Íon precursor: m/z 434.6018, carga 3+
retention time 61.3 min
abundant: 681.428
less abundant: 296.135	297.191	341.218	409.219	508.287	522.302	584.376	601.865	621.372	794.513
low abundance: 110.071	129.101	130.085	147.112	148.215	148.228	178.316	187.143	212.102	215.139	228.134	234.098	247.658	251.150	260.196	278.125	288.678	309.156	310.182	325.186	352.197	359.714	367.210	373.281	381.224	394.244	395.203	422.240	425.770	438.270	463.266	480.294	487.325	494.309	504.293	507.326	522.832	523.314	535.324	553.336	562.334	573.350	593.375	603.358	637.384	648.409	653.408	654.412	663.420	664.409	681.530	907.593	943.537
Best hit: VGTHLLPPNLLK - 99%
Modifications: none
Elemental formula: C61H104N16O15
Error: -2.4 ppm
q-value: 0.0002
Residues the ladder does not order: none
Peak assignments: {"y1": 147.112, "y2": 260.196, "y3": 373.281, "y3^2": 187.143, "y4": 487.325, "y5": 584.376, "y6": 681.428, "y6^2": 341.218, "y7": 794.513, "y8": 907.593, "y9^2": 522.832, "y10^2": 573.350, "y11^2": 601.865, "b4": 395.203, "b5": 508.287, "b6": 621.372, "b7^2": 359.714, "y1-NH3": 130.085, "y6-NH3": 664.409, "b6-H2O": 603.358, "a2": 129.101, "a4": 367.210, "a5": 480.294, "a6": 593.375, "internal PN": 212.102, "internal NL": 228.134, "internal HL": 251.150, "internal GTH-H2O": 278.125, "internal GTH": 296.135, "internal PPN": 309.156, "internal PNL": 325.186, "internal THL": 352.197, "internal GTHL": 409.219, "internal LPPN": 422.240, "internal PNLL": 438.270, "internal PPNLL": 535.324, "imm H": 110.071}

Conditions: Species in the dataset: Yarrowia lipolytica and Rhodotorula toruloides. Sample conditions: strain: IFO0880; material: cells; method: label-free data-dependent acquisition, Orbitrap Fusion Lumos. Proteolysis: trypsin. Spectra were acquired by HCD fragmentation.